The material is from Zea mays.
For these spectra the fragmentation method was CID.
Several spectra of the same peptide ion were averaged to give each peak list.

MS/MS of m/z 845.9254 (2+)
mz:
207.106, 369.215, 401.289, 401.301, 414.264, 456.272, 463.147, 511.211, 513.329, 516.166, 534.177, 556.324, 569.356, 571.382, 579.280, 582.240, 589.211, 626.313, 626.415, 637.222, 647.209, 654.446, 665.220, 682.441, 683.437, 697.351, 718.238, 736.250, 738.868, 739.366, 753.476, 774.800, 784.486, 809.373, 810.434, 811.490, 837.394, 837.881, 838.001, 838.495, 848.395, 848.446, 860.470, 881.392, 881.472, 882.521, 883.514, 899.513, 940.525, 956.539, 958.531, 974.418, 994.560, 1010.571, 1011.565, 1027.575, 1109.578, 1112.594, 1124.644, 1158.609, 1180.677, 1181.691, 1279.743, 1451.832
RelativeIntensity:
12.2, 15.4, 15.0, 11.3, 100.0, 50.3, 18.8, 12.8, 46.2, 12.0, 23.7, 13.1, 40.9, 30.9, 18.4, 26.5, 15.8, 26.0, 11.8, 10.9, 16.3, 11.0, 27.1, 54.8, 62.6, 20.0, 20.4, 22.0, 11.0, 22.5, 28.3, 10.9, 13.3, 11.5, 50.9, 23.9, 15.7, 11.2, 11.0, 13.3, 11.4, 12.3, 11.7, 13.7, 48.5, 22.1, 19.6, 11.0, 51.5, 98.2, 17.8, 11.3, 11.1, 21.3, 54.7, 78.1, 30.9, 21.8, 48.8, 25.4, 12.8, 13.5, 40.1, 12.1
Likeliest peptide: SFFEAN[+0.9840]LALAEQPPR
Estimated probability: 99%
Modifications: deamidation on N6
Molecular formula: C77H115N19O24
Explained intensity: 17%
Backbone bonds with an ion: 8 of 14
Order taken from the database: S1-E4, E11-Q12, P13-R15
Ions assigned: a2 = 207.106 | y3 = 369.215 | b4 = 511.211 | b5 = 582.240 | y5 = 626.313 | y6 = 697.351 | y7 = 810.434 | p-NH3++ = 837.394 | b8 = 881.392 | y8 = 881.472 | y9 = 994.560 | y10 = 1109.578